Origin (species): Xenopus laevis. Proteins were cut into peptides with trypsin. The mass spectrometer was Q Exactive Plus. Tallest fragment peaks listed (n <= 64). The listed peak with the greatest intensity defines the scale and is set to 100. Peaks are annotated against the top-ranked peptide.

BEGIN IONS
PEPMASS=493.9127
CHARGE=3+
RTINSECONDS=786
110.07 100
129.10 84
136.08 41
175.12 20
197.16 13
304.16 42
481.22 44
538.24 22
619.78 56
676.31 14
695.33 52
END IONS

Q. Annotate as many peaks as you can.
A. y1 175.12, y2 304.16, y5 695.33, y7^2 481.22, y9^2 538.24, y10^2 619.78, y11^2 676.31, imm. H 110.07, imm. Y 136.08

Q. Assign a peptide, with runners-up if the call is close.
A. KLYGGHEYVEER
Confidence: 0.99

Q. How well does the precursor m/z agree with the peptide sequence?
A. Theory gives m/z 493.9124; the error is then +0.6 ppm.